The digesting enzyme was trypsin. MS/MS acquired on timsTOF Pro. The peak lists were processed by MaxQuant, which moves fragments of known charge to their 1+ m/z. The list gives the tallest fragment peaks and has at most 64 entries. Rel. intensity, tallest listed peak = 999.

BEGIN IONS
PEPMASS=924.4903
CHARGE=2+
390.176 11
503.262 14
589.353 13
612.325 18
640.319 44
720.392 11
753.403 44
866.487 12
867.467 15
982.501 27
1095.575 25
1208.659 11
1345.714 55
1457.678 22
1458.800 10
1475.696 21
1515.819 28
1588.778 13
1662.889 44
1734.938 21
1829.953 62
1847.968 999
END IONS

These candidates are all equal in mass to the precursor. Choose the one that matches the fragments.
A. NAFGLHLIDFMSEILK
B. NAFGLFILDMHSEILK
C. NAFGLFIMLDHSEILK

Which one? A, NAFGLHLIDFMSEILK. b and y ions matched to peaks: 16 for A, 10 for B and 10 for C.

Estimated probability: 0.99
Peak assignments:
y5: 589.353
y6: 720.392
y7: 867.467
y9: 1095.575
y10: 1208.659
y11: 1345.714
y12: 1458.800
y13: 1515.819
y14: 1662.889
b4: 390.176
b5: 503.262
b6: 640.319
b7: 753.403
b8: 866.487
b13: 1475.696
b14: 1588.778
b13-18: 1457.678
a6: 612.325
precursor: 1847.968